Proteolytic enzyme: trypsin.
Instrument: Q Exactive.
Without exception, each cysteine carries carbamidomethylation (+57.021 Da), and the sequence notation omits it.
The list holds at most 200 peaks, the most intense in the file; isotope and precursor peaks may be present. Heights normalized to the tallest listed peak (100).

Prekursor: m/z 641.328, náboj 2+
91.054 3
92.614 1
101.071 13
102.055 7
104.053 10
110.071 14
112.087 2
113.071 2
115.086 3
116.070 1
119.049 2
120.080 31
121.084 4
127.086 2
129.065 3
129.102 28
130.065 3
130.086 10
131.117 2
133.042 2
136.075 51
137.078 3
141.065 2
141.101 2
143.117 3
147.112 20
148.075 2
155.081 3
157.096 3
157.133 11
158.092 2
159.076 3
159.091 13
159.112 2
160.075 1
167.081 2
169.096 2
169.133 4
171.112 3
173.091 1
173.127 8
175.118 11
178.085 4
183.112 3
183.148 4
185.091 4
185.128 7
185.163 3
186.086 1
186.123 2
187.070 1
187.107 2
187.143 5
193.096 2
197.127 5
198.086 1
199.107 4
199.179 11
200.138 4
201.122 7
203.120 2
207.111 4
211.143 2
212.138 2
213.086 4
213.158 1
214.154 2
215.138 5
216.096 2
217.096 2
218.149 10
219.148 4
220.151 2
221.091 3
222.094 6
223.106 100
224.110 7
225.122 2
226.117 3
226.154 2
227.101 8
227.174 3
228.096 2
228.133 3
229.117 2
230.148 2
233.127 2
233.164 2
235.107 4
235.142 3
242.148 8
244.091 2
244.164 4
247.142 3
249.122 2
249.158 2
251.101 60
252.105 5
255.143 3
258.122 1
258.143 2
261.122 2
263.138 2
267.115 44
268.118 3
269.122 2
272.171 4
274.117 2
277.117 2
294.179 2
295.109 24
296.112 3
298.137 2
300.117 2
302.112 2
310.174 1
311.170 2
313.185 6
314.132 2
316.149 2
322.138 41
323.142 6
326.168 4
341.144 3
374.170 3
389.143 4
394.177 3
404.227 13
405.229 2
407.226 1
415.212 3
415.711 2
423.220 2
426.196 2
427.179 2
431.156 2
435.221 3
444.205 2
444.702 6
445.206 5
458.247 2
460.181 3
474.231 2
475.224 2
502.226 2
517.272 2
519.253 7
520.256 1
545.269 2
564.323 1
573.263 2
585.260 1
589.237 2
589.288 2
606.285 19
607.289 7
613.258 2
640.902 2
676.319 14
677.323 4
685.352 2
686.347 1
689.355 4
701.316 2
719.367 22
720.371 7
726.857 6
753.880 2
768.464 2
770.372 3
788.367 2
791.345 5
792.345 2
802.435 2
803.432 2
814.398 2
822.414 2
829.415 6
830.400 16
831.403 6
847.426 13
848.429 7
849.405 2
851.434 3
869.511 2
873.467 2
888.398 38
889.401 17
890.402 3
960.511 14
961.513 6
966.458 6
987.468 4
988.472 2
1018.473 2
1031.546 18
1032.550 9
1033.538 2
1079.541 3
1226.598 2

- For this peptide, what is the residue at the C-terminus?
  Lysine [K].

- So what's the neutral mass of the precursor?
  Taking the proton mass 1.00728 off the m/z and then multiplying by 2 gives 1280.641 Da.

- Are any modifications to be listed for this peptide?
  Negative.

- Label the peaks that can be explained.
  - 147.112: y1
- 218.149: y2
- 404.227: y3
- 519.253: y4
- 606.285: y5
- 719.367: y6
- 847.426: y7
- 960.511: y8
- 1031.546: y9
- 251.101: b2
- 322.138: b3
- 435.221: b4
- 129.102: y1-18
- 130.086: y1-17
- 200.138: y2-18
- 201.122: y2-17
- 502.226: y4-17
- 829.415: y7-18
- 830.400: y7-17
- 415.212: y7-18^2
- 545.269: b5-18
- 223.106: a2
- 407.226: a4
- 157.133: internal AL-28
- 185.128: internal AL
- 207.111: internal YA-28
- 214.154: internal LQ-28
- 235.107: internal YA
- 242.148: internal LQ
- 258.122: internal WA
- 274.117: internal DW-28
- 298.137: internal LSD-18
- 302.112: internal DW
- 313.185: internal ALQ
- 316.149: internal LSD
- 389.143: internal SDW
- 444.205: internal QLSD
- 460.181: internal SDWA
- 101.071: Q immonium
- 136.075: Y immonium
- 159.091: W immonium
- 137.078: Y immonium+i
- 224.110: a2+i
- 252.105: b2+i
- 323.142: b3+i
- 405.229: y3+i
- 415.711: y7-18^2+i
- 520.256: y4+i
- 607.289: y5+i
- 720.371: y6+i
- 831.403: y7-17+i
- 848.429: y7+i
- 961.513: y8+i
- 1032.550: y9+i

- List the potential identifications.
  1) SYALQLSDWAK, very high
Further peaks fit a co-eluting peptide: ILGTSPEFIDSAENRFK/3 at m/z 642.00, with b2 227.174, y2 294.179, y4 564.323, y7 851.434, y8 966.458, y9 1079.541